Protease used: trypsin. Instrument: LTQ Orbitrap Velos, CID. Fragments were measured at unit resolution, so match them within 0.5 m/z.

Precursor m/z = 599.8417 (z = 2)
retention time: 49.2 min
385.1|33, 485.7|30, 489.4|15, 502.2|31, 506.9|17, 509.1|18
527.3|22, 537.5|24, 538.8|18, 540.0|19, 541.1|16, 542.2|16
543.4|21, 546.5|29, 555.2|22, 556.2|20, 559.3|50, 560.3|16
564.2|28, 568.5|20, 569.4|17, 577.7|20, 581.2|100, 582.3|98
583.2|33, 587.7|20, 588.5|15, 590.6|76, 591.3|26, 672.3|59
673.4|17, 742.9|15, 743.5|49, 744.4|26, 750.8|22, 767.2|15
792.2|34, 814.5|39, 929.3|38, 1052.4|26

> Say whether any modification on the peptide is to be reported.
No reportable modification.

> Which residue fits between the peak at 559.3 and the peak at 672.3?
Measured gap 113.0 versus residue mass 113.1: a match to leucine or isoleucine (L/I).

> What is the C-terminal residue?
Lysine, i.e. K.

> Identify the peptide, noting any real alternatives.
VGLDAALNQAVK, 0.99

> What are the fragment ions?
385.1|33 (b4), 485.7|30 (n/a), 489.4|15 (n/a), 502.2|31 (n/a), 506.9|17 (n/a), 509.1|18 (b6-H2O)
527.3|22 (b6), 537.5|24 (n/a), 538.8|18 (n/a), 540.0|19 (n/a), 541.1|16 (n/a), 542.2|16 (n/a)
543.4|21 (n/a), 546.5|29 (n/a), 555.2|22 (n/a), 556.2|20 (n/a), 559.3|50 (y5), 560.3|16 (y5 13C)
564.2|28 (n/a), 568.5|20 (n/a), 569.4|17 (n/a), 577.7|20 (n/a), 581.2|100 (n/a), 582.3|98 (n/a)
583.2|33 (n/a), 587.7|20 (n/a), 588.5|15 (n/a), 590.6|76 (p-H2O++), 591.3|26 (n/a), 672.3|59 (y6)
673.4|17 (y6 13C), 742.9|15 (n/a), 743.5|49 (y7), 744.4|26 (y7 13C), 750.8|22 (n/a), 767.2|15 (n/a)
792.2|34 (n/a), 814.5|39 (y8), 929.3|38 (y9), 1052.4|26 (b11)

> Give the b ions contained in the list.
b4, b6 and b11.